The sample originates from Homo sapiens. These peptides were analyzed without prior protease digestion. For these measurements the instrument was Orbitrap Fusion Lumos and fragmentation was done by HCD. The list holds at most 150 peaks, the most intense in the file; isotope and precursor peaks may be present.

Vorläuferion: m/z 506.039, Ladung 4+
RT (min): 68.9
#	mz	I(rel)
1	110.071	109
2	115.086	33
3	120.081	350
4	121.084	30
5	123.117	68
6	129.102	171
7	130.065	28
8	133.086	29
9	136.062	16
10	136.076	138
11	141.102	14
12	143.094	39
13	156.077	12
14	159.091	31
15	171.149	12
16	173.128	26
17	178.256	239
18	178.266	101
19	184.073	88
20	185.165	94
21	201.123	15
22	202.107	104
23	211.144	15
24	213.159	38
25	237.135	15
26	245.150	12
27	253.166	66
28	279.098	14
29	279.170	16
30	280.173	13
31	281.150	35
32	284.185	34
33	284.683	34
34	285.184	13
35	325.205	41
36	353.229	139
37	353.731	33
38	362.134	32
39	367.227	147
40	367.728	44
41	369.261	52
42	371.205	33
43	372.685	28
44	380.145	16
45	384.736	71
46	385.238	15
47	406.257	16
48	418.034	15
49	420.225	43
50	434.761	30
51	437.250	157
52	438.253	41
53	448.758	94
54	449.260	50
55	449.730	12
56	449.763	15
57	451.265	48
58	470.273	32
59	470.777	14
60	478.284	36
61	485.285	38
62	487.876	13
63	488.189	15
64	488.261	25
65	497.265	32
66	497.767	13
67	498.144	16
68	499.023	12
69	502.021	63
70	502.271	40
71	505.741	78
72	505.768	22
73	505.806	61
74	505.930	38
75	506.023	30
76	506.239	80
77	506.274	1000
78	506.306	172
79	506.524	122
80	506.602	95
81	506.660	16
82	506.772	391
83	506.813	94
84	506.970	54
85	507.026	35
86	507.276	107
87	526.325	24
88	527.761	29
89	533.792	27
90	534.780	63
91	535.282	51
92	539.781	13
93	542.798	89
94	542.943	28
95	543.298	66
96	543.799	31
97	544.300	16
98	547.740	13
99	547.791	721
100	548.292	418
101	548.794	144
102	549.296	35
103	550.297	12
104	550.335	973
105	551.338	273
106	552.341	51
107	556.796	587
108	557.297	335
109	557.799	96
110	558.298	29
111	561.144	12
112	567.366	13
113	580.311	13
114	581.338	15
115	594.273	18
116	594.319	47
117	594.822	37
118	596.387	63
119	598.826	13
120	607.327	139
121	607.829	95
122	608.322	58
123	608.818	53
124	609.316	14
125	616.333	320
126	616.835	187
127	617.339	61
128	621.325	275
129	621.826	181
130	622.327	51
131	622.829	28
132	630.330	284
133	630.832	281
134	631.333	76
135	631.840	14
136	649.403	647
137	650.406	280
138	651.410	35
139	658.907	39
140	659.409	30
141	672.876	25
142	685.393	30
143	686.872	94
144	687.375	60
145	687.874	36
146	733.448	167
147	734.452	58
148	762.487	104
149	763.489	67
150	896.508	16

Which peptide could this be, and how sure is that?
IVRNLHYDTFLVIRYV
Certainty: 0.99

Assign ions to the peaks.
110.071 = immonium H | 120.081 = immonium F | 121.084 = immonium F M+1 | 136.076 = immonium Y | 185.165 = a2 | 213.159 = b2 | 279.098 = int YD | 281.150 = y2 | 325.205 = y5^2 | 362.134 = int YDT-H2O | 367.227 = b6^2 | 367.728 = b6^2 M+1 | 369.261 = b3 | 380.145 = int YDT | 420.225 = y3-NH3 | 437.250 = y3 | 438.253 = y3 M+1 | 448.758 = b7^2 | 449.260 = b7^2 M+1 | 449.763 = b7^2 M+2 | 497.265 = b8-H2O^2 | 497.767 = b8-H2O^2 M+1 | 547.791 = b9-H2O^2 | 548.292 = b9-H2O^2 M+1 | 548.794 = b9-H2O^2 M+2 | 549.296 = b9-H2O^2 M+3 | 550.335 = y4 | 551.338 = y4 M+1 | 552.341 = y4 M+2 | 556.796 = b9^2 | 557.297 = b9^2 M+1 | 557.799 = b9^2 M+2 | 558.298 = b9^2 M+3 | 596.387 = b5 | 621.325 = b10-H2O^2 | 621.826 = b10-H2O^2 M+1 | 622.327 = b10-H2O^2 M+2 | 622.829 = b10-H2O^2 M+3 | 630.330 = b10^2 | 630.832 = b10^2 M+1 | 631.333 = b10^2 M+2 | 631.840 = b10^2 M+3 | 649.403 = y5 | 650.406 = y5 M+1 | 651.410 = y5 M+2 | 686.872 = b11^2 | 687.375 = b11^2 M+1 | 687.874 = b11^2 M+2 | 733.448 = b6 | 734.452 = b6 M+1 | 762.487 = y6 | 763.489 = y6 M+1 | 896.508 = b7

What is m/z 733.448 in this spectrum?
For m/z 733.448, the assignment is b6: the first 6 residues (IVRNLH), charge 1+.

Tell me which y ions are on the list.
y2, y3, y4, y5 and y6.